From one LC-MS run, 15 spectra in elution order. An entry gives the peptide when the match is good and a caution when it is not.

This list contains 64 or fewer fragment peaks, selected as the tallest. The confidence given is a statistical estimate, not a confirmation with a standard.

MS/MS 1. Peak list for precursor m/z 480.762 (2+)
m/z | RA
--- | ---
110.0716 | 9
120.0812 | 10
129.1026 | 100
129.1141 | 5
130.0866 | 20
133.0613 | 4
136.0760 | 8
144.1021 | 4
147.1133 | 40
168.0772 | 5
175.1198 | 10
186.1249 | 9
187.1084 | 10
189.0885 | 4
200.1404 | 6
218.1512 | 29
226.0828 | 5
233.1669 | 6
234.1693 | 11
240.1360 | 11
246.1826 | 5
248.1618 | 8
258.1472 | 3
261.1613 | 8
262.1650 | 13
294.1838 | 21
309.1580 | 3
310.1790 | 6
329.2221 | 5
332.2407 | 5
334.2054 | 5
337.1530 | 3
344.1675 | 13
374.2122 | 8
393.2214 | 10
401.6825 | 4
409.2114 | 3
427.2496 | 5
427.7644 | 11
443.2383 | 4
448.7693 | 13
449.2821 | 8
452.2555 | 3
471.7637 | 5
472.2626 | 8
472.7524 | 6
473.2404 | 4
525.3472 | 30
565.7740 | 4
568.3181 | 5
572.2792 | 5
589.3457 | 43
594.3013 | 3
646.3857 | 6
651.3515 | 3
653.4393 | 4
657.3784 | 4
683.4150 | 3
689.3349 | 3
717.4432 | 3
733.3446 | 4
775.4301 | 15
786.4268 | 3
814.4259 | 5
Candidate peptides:
* (+27.99)-SQKPVM(+15.99)VK (85%)
Formula: C41H73N11O13S
Taxon: Homo sapiens
Interpreted peaks:
* 147.1133 = y1+
* 246.1826 = y2+
* 393.2214 = y3+
* 589.3457 = y5+
* 717.4432 = y6+
* 568.3181 = b5+
* 814.4259 = b7+
* 129.1026 = y1-H2O+
* 130.0866 = y1-NH3+
* 329.2221 = y3-CH4SO+
* 525.3472 = y5-CH4SO+
* 653.4393 = y6-CH4SO+
* 226.0828 = b2-H2O+
* 651.3515 = b6-CH4SO+
* 786.4268 = a7+
* 448.7693 = precursor-CH4SO++
* 471.7637 = precursor-H2O++
* 472.2626 = precursor-NH3++
* 344.1675 = internal-PVM(+15.99)
* 443.2383 = internal-PVM(+15.99)V

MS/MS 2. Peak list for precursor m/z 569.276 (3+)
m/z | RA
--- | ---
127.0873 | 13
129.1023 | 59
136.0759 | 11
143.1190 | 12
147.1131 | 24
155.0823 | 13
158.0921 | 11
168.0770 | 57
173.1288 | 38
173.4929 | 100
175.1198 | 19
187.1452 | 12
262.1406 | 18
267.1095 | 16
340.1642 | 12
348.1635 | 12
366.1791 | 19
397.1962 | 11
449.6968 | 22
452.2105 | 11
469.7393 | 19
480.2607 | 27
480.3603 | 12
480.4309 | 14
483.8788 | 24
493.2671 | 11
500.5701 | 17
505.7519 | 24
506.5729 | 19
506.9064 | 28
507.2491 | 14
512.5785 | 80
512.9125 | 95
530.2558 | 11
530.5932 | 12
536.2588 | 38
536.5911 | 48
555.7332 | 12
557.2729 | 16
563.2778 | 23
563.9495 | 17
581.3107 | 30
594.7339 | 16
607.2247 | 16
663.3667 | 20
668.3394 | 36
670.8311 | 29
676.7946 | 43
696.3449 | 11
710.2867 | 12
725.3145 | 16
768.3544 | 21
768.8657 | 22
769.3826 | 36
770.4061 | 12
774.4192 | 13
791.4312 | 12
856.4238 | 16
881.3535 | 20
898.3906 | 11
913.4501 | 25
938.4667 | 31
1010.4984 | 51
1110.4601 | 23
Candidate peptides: none found

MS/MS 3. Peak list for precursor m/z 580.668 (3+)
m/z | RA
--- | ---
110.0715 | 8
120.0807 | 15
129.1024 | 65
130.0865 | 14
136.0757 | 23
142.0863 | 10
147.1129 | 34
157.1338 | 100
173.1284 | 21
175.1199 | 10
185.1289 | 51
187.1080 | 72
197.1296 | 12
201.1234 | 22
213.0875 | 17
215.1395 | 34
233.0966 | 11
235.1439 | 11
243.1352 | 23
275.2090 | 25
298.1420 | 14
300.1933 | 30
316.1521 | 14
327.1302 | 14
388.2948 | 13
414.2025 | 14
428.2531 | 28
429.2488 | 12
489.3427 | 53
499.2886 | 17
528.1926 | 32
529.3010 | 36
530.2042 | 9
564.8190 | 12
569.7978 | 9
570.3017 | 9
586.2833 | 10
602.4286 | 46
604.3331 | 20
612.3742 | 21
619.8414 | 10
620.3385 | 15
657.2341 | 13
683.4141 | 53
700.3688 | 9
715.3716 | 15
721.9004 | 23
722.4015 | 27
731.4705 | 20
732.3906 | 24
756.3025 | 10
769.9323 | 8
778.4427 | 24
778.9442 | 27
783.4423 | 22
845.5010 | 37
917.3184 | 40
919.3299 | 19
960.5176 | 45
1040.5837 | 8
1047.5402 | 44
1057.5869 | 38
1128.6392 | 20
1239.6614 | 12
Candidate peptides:
* AILK(+58.01)QAPDNEITIKK (75%)
Interpreted peaks:
* 147.1129 = y1+
* 275.2090 = y2+
* 388.2948 = y3+
* 489.3427 = y4+
* 602.4286 = y5+
* 731.4705 = y6+
* 1057.5869 = y9+
* 529.3010 = y9++
* 1128.6392 = y10+
* 564.8190 = y10++
* 721.9004 = y12++
* 778.4427 = y13++
* 185.1289 = b2+
* 612.3742 = b5+
* 683.4141 = b6+
* 569.7978 = b10++
* 129.1024 = y1-H2O+
* 130.0865 = y1-NH3+
* 1239.6614 = y11-NH3+
* 619.8414 = y11-H2O++
* 620.3385 = y11-NH3++
* 769.9323 = y13-NH3++
* 157.1338 = a2+
* 197.1296 = internal-IT-H2O
* 213.0875 = internal-PD
* 215.1395 = internal-IT
* 243.1352 = internal-EI
* 300.1933 = internal-LK(+58.01)
* 327.1302 = internal-PDN
* 428.2531 = internal-LK(+58.01)Q
* 499.2886 = internal-LK(+58.01)QA
* 570.3017 = b10++ M+1
* 722.4015 = y12++ M+1
* 778.9442 = y13++ M+1

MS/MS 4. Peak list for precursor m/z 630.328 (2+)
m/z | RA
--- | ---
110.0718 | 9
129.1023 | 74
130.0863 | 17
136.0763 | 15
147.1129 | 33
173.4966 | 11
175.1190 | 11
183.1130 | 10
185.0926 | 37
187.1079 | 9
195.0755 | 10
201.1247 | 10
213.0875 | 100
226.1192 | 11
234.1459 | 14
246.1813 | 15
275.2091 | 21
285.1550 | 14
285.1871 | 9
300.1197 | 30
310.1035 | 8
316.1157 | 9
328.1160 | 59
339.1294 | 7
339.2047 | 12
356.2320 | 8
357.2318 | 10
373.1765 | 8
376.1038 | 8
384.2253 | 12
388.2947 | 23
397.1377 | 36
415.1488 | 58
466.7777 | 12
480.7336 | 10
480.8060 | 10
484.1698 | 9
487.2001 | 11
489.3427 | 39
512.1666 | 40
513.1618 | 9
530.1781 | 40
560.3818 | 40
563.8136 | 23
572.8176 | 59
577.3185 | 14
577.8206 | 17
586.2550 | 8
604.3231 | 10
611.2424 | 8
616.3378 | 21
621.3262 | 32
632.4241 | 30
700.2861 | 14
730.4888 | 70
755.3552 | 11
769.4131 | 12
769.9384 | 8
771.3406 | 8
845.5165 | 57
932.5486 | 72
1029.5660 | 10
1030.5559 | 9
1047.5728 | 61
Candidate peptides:
* (+27.99)-SPDSDVAATLKK (85%)
* S(+27.99)PDSDVAATLKK (5%)
Same sequence; the site is what is uncertain.
Formula: C53H90N14O21
Taxon: Homo sapiens
Interpreted peaks for the first candidate:
* 147.1129 = y1+
* 275.2091 = y2+
* 388.2947 = y3+
* 489.3427 = y4+
* 560.3818 = y5+
* 730.4888 = y7+
* 845.5165 = y8+
* 932.5486 = y9+
* 466.7777 = y9++
* 1047.5728 = y10+
* 572.8176 = y11++
* 213.0875 = b2+
* 328.1160 = b3+
* 415.1488 = b4+
* 530.1781 = b5+
* 700.2861 = b7+
* 129.1023 = y1-H2O+
* 130.0863 = y1-NH3+
* 357.2318 = y7-NH3++
* 1029.5660 = y10-H2O+
* 1030.5559 = y10-NH3+
* 563.8136 = y11-H2O++
* 195.0755 = b2-H2O+
* 310.1035 = b3-H2O+
* 397.1377 = b4-H2O+
* 512.1666 = b5-H2O+
* 611.2424 = b6-H2O+
* 185.0926 = a2+
* 300.1197 = a3+
* 621.3262 = precursor-H2O++
* 373.1765 = internal-SDVA

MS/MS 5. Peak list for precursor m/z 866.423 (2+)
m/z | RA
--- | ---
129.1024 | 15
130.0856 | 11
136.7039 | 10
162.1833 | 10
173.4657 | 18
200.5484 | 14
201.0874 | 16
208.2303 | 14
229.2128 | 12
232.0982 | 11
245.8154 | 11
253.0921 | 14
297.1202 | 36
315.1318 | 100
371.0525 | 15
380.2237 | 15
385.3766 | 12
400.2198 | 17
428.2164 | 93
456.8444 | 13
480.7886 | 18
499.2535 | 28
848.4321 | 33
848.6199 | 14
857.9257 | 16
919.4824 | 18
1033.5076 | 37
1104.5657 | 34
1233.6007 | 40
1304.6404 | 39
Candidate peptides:
* (+27.99)-TANLAEANASEEDKIK (80%)
* T(+27.99)ANLAEANASEEDKIK (5%)
Same sequence; the site is what is uncertain.
Taxon: Homo sapiens
Interpreted peaks for the first candidate:
* 848.4321 = y7+
* 919.4824 = y8+
* 1033.5076 = y9+
* 1104.5657 = y10+
* 1233.6007 = y11+
* 1304.6404 = y12+
* 201.0874 = b2+
* 315.1318 = b3+
* 428.2164 = b4+
* 499.2535 = b5+
* 129.1024 = y1-H2O+
* 130.0856 = y1-NH3+
* 297.1202 = b3-H2O+
* 400.2198 = a4+
* 857.9257 = precursor-NH3++

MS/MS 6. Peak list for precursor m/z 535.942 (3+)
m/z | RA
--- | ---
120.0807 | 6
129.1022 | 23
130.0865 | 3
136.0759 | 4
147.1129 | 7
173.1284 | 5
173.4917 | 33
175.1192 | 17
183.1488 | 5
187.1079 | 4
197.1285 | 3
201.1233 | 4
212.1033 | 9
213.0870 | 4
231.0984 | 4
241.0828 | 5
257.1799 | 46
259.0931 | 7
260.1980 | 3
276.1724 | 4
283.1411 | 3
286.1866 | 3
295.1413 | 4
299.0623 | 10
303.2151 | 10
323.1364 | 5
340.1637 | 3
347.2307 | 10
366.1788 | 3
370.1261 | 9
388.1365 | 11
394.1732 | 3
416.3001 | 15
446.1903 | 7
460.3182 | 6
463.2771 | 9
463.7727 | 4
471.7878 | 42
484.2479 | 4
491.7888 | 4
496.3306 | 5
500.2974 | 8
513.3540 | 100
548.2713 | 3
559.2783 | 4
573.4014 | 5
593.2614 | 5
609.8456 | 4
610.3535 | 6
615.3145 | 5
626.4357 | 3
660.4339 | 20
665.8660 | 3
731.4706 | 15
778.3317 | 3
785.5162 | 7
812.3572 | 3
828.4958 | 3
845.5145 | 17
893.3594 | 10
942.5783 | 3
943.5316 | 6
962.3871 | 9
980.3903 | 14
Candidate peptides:
* (+27.99)-ETEFKDDSLPIKR (80%)
* ET(+27.99)EFKDDSLPIKR (5%)
Same sequence; the site is what is uncertain.
Taxon: Homo sapiens
Interpreted peaks for the first candidate:
* 175.1192 = y1+
* 303.2151 = y2+
* 416.3001 = y3+
* 513.3540 = y4+
* 257.1799 = y4++
* 626.4357 = y5+
* 828.4958 = y7+
* 943.5316 = y8+
* 609.8456 = y10++
* 259.0931 = b2+
* 388.1365 = b3+
* 778.3317 = b6+
* 893.3594 = b7+
* 980.3903 = b8+
* 286.1866 = y2-NH3+
* 496.3306 = y4-NH3+
* 665.8660 = y11-NH3++
* 241.0828 = b2-H2O+
* 370.1261 = b3-H2O+
* 962.3871 = b8-H2O+
* 231.0984 = a2+
* 173.1284 = internal-SL-CO
* 201.1233 = internal-SL
* 276.1724 = internal-FK
* 446.1903 = internal-KDDS
* 120.0807 = imm(F)

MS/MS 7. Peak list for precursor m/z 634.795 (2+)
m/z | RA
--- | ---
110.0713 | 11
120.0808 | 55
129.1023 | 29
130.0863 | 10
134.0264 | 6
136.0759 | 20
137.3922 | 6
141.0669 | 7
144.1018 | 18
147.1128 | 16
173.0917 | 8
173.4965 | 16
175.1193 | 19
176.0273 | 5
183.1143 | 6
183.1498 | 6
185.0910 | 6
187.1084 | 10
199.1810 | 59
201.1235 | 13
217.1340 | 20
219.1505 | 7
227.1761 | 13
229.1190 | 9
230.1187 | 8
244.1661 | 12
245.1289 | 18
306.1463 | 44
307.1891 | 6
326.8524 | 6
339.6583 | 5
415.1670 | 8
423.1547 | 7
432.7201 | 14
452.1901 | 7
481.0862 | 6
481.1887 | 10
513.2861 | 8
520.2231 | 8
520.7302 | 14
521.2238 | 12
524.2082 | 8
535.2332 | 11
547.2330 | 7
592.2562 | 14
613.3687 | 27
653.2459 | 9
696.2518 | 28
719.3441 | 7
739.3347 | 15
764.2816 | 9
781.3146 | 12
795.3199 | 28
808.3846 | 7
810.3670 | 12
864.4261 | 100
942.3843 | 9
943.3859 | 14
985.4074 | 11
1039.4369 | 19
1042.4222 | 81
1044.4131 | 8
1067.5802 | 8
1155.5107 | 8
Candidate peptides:
* LLGGFQETC(+58.01)S(+27.99)K (85%)
Formula: C54H85N13O20S
Taxon: Homo sapiens
Interpreted peaks:
* 147.1128 = y1+
* 423.1547 = y3+
* 524.2082 = y4+
* 653.2459 = y5+
* 781.3146 = y6+
* 985.4074 = y8+
* 1042.4222 = y9+
* 1155.5107 = y10+
* 227.1761 = b2+
* 129.1023 = y1-H2O+
* 130.0863 = y1-NH3+
* 764.2816 = y6-NH3+
* 199.1810 = a2+
* 120.0808 = imm(F)

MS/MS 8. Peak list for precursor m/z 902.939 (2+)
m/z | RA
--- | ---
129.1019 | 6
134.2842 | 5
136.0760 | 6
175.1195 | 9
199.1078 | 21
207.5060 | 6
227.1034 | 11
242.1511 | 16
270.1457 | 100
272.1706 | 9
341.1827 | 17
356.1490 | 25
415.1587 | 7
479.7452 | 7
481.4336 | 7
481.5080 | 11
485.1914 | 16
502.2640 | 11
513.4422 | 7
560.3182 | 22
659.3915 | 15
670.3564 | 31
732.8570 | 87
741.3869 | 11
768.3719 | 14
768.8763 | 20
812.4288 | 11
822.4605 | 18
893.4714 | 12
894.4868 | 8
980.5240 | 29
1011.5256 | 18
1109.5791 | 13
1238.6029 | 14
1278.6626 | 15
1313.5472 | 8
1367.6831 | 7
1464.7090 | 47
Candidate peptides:
* (+27.99)-LGAAPEEESAYVAGEKR (85%)
Formula: C77H121N21O29
Taxon: Homo sapiens
Interpreted peaks:
* 175.1195 = y1+
* 560.3182 = y5+
* 659.3915 = y6+
* 822.4605 = y7+
* 893.4714 = y8+
* 980.5240 = y9+
* 1109.5791 = y10+
* 1238.6029 = y11+
* 1464.7090 = y13+
* 732.8570 = y13++
* 768.3719 = y14++
* 199.1078 = b2+
* 270.1457 = b3+
* 341.1827 = b4+
* 242.1511 = a3+
* 227.1034 = internal-PE
* 356.1490 = internal-PEE
* 485.1914 = internal-PEEE
* 136.0760 = imm(Y)
* 768.8763 = y14++ M+1

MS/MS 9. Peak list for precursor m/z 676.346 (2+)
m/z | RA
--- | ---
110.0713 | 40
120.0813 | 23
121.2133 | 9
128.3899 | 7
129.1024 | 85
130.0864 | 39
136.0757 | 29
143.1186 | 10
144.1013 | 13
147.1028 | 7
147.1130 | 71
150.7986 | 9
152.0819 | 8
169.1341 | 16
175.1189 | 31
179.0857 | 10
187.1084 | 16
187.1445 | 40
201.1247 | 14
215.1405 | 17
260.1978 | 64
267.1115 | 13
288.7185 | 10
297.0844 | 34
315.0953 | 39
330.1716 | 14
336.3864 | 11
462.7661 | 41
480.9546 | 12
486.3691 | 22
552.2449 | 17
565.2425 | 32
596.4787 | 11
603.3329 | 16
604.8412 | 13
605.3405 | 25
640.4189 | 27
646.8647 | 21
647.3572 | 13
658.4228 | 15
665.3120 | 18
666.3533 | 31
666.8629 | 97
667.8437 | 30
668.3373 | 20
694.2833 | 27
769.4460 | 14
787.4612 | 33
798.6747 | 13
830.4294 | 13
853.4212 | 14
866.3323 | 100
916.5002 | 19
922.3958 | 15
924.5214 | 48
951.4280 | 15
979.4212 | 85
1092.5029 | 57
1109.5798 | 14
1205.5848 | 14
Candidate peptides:
* (+27.99)-DGNLHEGDIILK (75%)
Interpreted peaks:
* 147.1130 = y1+
* 260.1978 = y2+
* 486.3691 = y4+
* 658.4228 = y6+
* 787.4612 = y7+
* 924.5214 = y8+
* 462.7661 = y8++
* 604.8412 = y11++
* 315.0953 = b3+
* 565.2425 = b5+
* 694.2833 = b6+
* 866.3323 = b8+
* 979.4212 = b9+
* 1092.5029 = b10+
* 1205.5848 = b11+
* 129.1024 = y1-H2O+
* 130.0864 = y1-NH3+
* 769.4460 = y7-H2O+
* 297.0844 = b3-H2O+
* 951.4280 = a9+
* 667.8437 = precursor-NH3++
* 267.1115 = internal-HE
* 110.0713 = imm(H)

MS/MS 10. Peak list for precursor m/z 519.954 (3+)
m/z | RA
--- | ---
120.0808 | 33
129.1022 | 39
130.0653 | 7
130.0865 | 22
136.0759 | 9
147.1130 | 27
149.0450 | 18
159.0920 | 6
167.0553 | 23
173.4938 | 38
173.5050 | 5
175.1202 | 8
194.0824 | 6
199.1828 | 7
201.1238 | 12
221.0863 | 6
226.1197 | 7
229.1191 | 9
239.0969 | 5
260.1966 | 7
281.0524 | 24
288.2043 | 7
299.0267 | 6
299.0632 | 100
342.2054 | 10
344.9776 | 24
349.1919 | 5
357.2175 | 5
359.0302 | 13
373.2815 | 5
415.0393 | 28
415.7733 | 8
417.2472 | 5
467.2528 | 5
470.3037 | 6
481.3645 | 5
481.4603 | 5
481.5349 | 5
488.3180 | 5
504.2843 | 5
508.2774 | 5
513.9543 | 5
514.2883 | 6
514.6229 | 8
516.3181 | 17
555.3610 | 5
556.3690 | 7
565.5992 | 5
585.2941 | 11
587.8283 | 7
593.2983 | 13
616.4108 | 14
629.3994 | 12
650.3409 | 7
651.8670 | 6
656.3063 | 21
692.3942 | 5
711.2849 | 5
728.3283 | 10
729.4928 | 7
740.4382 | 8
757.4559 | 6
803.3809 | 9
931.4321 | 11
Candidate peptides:
* (+27.99)-LNKDNDTLKDLLK (85%)
Formula: C67H116N18O24
Taxon: Homo sapiens
Interpreted peaks:
* 147.1130 = y1+
* 260.1966 = y2+
* 373.2815 = y3+
* 488.3180 = y4+
* 616.4108 = y5+
* 729.4928 = y6+
* 415.7733 = y7++
* 587.8283 = y10++
* 651.8670 = y11++
* 728.3283 = b6+
* 593.2983 = b10++
* 129.1022 = y1-H2O+
* 130.0865 = y1-NH3+
* 470.3037 = y4-H2O+
* 711.2849 = b6-NH3+
* 513.9543 = precursor-H2O+++
* 514.2883 = precursor-NH3+++
* 514.6229 = precursor-NH3+++ M+1

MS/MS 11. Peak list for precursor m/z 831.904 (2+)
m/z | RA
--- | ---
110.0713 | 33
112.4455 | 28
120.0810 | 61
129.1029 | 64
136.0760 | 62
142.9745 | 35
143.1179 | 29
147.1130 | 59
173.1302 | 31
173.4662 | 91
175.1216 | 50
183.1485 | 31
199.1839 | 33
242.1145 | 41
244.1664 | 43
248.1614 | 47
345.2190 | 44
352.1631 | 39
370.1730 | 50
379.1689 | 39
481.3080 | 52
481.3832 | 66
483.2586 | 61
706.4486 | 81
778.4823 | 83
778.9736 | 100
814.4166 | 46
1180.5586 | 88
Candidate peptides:
* (+27.99)-VNQIGSVTESLQAC(+58.01)K (40%)
Interpreted peaks:
* 147.1130 = y1+
* 379.1689 = y3+
* 1180.5586 = y11+
* 242.1145 = b2+
* 370.1730 = b3+
* 483.2586 = b4+
* 129.1029 = y1-H2O+
* 352.1631 = b3-H2O+

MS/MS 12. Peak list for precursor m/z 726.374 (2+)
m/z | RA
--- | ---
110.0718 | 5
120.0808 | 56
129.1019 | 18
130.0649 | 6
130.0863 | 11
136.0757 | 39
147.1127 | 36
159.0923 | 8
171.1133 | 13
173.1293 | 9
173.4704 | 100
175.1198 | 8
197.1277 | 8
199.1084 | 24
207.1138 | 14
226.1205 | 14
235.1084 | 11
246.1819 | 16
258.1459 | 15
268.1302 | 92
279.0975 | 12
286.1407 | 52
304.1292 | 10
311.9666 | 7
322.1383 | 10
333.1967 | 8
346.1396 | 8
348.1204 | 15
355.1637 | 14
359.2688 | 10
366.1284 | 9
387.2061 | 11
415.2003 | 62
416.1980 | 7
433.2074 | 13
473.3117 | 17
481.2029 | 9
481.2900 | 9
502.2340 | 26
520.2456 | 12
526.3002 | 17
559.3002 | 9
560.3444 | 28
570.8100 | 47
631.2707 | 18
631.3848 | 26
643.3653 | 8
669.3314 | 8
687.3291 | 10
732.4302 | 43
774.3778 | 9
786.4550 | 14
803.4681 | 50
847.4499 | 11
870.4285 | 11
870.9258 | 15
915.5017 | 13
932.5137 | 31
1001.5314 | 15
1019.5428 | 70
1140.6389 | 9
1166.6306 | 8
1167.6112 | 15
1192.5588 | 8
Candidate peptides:
* (+27.99)-GLSFSEATASNLVK (90%)
Formula: C63H102N16O23
Taxon: Homo sapiens
Interpreted peaks:
* 147.1127 = y1+
* 246.1819 = y2+
* 359.2688 = y3+
* 473.3117 = y4+
* 560.3444 = y5+
* 631.3848 = y6+
* 732.4302 = y7+
* 803.4681 = y8+
* 932.5137 = y9+
* 1019.5428 = y10+
* 1166.6306 = y11+
* 199.1084 = b2+
* 286.1407 = b3+
* 433.2074 = b4+
* 520.2456 = b5+
* 129.1019 = y1-H2O+
* 130.0863 = y1-NH3+
* 786.4550 = y8-NH3+
* 915.5017 = y9-NH3+
* 1001.5314 = y10-H2O+
* 268.1302 = b3-H2O+
* 415.2003 = b4-H2O+
* 502.2340 = b5-H2O+
* 631.2707 = b6-H2O+
* 171.1133 = a2+
* 258.1459 = a3+
* 207.1138 = internal-SF-CO
* 235.1084 = internal-SF
* 120.0808 = imm(F)

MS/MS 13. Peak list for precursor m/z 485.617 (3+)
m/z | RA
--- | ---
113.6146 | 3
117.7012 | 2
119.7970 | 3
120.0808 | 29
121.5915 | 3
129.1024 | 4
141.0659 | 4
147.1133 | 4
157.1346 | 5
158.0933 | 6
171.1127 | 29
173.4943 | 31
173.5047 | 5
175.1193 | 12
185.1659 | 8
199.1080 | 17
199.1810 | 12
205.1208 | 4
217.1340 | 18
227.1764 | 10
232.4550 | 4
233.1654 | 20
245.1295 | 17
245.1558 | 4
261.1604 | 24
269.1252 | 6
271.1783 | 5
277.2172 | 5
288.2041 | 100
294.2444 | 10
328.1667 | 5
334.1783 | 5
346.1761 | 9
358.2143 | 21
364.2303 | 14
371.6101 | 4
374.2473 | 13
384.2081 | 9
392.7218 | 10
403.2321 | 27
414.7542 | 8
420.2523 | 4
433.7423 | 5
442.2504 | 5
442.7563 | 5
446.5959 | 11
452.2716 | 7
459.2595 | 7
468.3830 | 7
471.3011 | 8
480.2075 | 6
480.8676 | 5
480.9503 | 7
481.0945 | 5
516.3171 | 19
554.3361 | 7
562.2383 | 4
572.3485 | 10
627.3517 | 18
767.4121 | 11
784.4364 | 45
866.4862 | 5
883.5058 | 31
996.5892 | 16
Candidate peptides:
* TPFLLVGT(-18.01)QIDLR (90%)
Formula: C68H111N17O18
Taxon: Homo sapiens
Interpreted peaks:
* 175.1193 = y1+
* 288.2041 = y2+
* 403.2321 = y3+
* 516.3171 = y4+
* 784.4364 = y7+
* 392.7218 = y7++
* 883.5058 = y8+
* 442.2504 = y8++
* 996.5892 = y9+
* 199.1080 = b2+
* 346.1761 = b3+
* 459.2595 = b4+
* 572.3485 = b5+
* 158.0933 = y1-NH3+
* 271.1783 = y2-NH3+
* 627.3517 = y5-NH3+
* 767.4121 = y7-NH3+
* 384.2081 = y7-NH3++
* 866.4862 = y8-NH3+
* 433.7423 = y8-NH3++
* 328.1667 = b3-H2O+
* 554.3361 = b5-H2O+
* 171.1127 = a2+
* 141.0659 = internal-GT(-18.01)
* 199.1810 = internal-LL-CO
* 217.1340 = internal-PF-CO
* 227.1764 = internal-LL
* 233.1654 = internal-FL-CO
* 245.1295 = internal-PF
* 261.1604 = internal-FL
* 269.1252 = internal-GT(-18.01)Q
* 358.2143 = internal-PFL
* 374.2473 = internal-FLL
* 471.3011 = internal-PFLL
* 120.0808 = imm(F)
* 442.7563 = y8++ M+1

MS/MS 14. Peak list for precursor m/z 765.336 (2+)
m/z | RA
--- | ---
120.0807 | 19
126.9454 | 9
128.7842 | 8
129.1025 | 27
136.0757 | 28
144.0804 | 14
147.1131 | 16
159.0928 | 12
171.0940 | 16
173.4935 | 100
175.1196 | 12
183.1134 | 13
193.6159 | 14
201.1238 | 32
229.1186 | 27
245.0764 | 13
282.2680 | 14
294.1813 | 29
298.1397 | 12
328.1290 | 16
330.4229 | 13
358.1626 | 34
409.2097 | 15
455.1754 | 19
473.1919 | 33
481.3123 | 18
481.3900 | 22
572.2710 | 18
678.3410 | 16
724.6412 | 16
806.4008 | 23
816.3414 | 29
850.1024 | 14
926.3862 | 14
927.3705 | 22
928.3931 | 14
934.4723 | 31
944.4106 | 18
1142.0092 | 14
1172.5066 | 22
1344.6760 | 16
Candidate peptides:
* (+27.99)-SLEDLQDEYDFK (80%)
* S(+27.99)LEDLQDEYDFK (5%)
Same sequence; the site is what is uncertain.
Taxon: Homo sapiens
Interpreted peaks for the first candidate:
* 147.1131 = y1+
* 294.1813 = y2+
* 409.2097 = y3+
* 572.2710 = y4+
* 816.3414 = y6+
* 944.4106 = y7+
* 1172.5066 = y9+
* 229.1186 = b2+
* 358.1626 = b3+
* 473.1919 = b4+
* 129.1025 = y1-H2O+
* 926.3862 = y7-H2O+
* 927.3705 = y7-NH3+
* 455.1754 = b4-H2O+
* 201.1238 = a2+
* 245.0764 = internal-ED
* 120.0807 = imm(F)
* 136.0757 = imm(Y)

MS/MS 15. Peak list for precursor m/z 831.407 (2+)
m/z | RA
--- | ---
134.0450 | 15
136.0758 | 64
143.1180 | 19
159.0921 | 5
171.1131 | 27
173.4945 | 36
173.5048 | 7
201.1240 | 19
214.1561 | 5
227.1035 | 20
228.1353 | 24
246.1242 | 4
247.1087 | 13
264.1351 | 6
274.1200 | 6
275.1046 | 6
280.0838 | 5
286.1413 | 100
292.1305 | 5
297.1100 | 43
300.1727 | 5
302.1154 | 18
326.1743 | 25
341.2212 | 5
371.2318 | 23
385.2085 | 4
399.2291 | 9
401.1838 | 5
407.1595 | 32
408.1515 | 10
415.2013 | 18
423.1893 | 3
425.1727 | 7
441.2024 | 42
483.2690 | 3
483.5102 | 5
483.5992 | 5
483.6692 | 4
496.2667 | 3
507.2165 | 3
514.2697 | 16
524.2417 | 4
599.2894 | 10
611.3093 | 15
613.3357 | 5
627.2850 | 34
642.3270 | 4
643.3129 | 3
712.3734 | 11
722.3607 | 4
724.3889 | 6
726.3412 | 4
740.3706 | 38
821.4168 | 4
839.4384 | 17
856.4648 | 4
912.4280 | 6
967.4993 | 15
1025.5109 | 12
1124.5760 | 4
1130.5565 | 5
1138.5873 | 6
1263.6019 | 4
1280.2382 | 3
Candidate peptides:
* GLDIPEVDWIVQYD (99%)
Formula: C77H112N16O25
Taxon: Homo sapiens
Interpreted peaks:
* 134.0450 = y1+
* 297.1100 = y2+
* 425.1727 = y3+
* 524.2417 = y4+
* 1263.6019 = y10+
* 171.1131 = b2+
* 286.1413 = b3+
* 399.2291 = b4+
* 496.2667 = b5+
* 724.3889 = b7+
* 1025.5109 = b9+
* 1138.5873 = b10+
* 407.1595 = y3-H2O+
* 507.2165 = y4-NH3+
* 821.4168 = b8-H2O+
* 143.1180 = a2+
* 371.2318 = a4+
* 227.1035 = internal-PE
* 228.1353 = internal-VQ
* 264.1351 = internal-QY-CO
* 274.1200 = internal-DW-CO
* 292.1305 = internal-QY
* 300.1727 = internal-WI
* 302.1154 = internal-DW
* 326.1743 = internal-DIP
* 341.2212 = internal-IVQ
* 401.1838 = internal-VDW
* 415.2013 = internal-DWI
* 441.2024 = internal-PEVD
* 514.2697 = internal-VDWI
* 627.2850 = internal-PEVDW
* 740.3706 = internal-PEVDWI
* 136.0758 = imm(Y)
* 159.0921 = imm(W)

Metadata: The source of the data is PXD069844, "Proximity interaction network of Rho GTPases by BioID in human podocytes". Species of origin: Homo sapiens. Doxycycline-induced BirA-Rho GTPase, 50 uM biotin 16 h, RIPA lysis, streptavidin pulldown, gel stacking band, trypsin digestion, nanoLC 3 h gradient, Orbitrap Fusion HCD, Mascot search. Conditions of this sample: material: immortalized podocytes, streptavidin pulldown; treatment: BioID bait Cdc42; genotype: wild type. Proteins were subjected to digestion with trypsin. Which instrument? Orbitrap Fusion.